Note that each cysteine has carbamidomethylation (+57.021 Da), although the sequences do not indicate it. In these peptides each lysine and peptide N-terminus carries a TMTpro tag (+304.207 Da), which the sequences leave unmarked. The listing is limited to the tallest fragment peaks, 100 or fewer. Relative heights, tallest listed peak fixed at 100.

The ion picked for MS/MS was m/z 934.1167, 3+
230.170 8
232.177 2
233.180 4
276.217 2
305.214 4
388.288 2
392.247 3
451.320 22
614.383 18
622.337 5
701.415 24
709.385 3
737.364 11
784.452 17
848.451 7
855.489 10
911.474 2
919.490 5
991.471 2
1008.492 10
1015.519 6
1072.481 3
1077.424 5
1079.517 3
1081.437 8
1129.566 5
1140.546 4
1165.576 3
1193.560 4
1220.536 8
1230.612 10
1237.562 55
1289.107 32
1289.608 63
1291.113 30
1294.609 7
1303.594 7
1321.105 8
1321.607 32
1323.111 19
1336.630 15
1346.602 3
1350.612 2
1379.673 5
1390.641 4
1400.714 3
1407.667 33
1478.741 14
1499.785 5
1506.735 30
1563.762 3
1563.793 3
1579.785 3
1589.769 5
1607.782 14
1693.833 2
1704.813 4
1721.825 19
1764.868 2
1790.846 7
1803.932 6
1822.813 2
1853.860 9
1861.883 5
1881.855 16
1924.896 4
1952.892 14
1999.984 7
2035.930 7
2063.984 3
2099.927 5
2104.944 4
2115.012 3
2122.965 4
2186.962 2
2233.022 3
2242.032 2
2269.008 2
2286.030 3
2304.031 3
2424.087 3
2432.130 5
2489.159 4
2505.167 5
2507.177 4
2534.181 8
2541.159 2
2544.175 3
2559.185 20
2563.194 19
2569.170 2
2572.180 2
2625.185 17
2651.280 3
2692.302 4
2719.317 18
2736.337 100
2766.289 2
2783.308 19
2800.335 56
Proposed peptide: STEDRDNDVAVTNCAM[Oxidation]SYK
Posterior probability: 0.99
Also possible: -
Mods: oxidation on M16
Elemental formula: C102[13C]14H188N28[15N]4O43S2
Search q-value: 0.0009
Protein: Tenascin-R (Tnr, Q05546)
Protein positions: 1275-1293
Taxon: Rattus norvegicus
Ion assignments: 451.320 = y1 | 614.383 = y2 | 701.415 = y3 | 848.451 = y4 | 919.490 = y5 | 1079.517 = y6 | 1193.560 = y7 | 1294.609 = y8 | 1563.793 = y11 | 2063.984 = y15 | 392.247 = b1 | 622.337 = b3 | 737.364 = b4 | 1008.492 = b6 | 1237.562 = b8 | 1336.630 = b9 | 1407.667 = b10 | 1506.735 = b11 | 1607.782 = b12 | 1721.825 = b13 | 1881.855 = b14 | 1952.892 = b15 | 2099.927 = b16 | 2186.962 = b17 | 784.452 = y4-CH4SO | 855.489 = y5-CH4SO | 1015.519 = y6-CH4SO | 1129.566 = y7-CH4SO | 1230.612 = y8-CH4SO | 1400.714 = y10-CH4SO | 1499.785 = y11-CH4SO | 1999.984 = y15-CH4SO | 2115.012 = y16-CH4SO | 991.471 = b6-NH3 | 1220.536 = b8-NH3 | 1390.641 = b10-NH3 | 1589.769 = b12-H2O | 1704.813 = b13-NH3 | 2035.930 = b16-CH4SO | 2122.965 = b17-CH4SO | 2286.030 = b18-CH4SO | 1379.673 = a10 | 1478.741 = a11 | 1579.785 = a12 | 1693.833 = a13 | 1853.860 = a14 | 1924.896 = a15 | 2800.335 = precursor | 305.214 = intact tag

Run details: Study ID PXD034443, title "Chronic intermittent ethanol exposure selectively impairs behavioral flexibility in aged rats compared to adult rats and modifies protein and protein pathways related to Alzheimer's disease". Origin (species): Rattus norvegicus. Sample conditions: material: hippocampus; time: aged (70 weeks old at start); tmt mix: ethanol gavage and water gavage rats; fraction: 15. Protein cleavage by trypsin. Tandem mass spectra were obtained on Q Exactive HF.